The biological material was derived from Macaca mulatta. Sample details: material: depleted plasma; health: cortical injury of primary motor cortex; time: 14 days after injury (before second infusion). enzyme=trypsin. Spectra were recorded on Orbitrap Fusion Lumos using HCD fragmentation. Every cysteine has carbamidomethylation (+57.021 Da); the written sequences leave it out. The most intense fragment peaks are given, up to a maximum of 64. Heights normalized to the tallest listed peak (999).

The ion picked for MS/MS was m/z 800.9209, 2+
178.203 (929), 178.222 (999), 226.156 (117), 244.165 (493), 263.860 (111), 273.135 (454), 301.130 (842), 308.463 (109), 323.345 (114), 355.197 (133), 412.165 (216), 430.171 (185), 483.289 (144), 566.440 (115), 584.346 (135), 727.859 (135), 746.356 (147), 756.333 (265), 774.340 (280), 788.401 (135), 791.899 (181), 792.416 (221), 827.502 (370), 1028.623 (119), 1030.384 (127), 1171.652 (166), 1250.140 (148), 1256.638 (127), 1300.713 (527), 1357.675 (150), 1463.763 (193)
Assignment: HYEGSTVPEKKTPK (confident)
Theoretical neutral mass: 1599.8257 Da
Error: +1.0 ppm
Intensity explained: 60%
Cleavages seen: 7 of 13
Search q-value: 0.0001
Precursor neutral mass: 1599.827 Da
Order taken from the database: G4-V7, P8-K11
Peak assignments:
y2-H2O	226.156
y2	244.165
a2	273.135
b2	301.130
int(PEK)	355.197
b3-H2O	412.165
b3	430.171
int(PEKK)	483.289
b13++	727.859
b7-H2O	756.333
b7	774.340
parent-NH3++	792.416
y7	827.502
y11	1171.652
b11	1256.638
y12	1300.713
b12	1357.675
y13	1463.763